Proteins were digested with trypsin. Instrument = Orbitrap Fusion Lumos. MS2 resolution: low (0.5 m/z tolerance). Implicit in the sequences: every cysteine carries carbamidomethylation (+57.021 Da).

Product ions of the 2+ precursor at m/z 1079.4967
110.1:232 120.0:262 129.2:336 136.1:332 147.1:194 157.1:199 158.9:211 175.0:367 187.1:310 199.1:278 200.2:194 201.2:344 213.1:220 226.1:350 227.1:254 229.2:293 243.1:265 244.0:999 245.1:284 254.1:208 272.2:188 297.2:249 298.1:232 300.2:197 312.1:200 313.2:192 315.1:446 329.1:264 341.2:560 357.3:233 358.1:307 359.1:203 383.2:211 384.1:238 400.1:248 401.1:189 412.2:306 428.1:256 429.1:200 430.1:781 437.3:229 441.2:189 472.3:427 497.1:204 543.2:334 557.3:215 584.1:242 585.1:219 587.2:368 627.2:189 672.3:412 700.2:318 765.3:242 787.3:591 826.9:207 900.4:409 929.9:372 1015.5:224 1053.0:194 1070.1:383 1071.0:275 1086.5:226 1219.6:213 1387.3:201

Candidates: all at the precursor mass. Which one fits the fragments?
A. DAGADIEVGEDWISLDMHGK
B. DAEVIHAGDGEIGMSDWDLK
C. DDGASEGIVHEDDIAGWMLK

Candidate A. Tally of matched b and y ions: 15 for A, 2 for B and 3 for C.

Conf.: 0.99
Marked peaks:
- 244.0: b3
- 430.1: b5
- 787.3: y7
- 341.2: y3
- 315.1: b4
- 472.3: y4
- 672.3: b7
- 900.4: y8
- 1070.1: parent-H2O²⁺
- 587.2: y5
- 226.1: b3-H2O
- 543.2: b6
- 700.2: y6
- 187.1: b2
- 412.2: b5-H2O
- 297.2: b4-H2O
- 110.1: immonium H
- 1086.5: y9
- 147.1: y1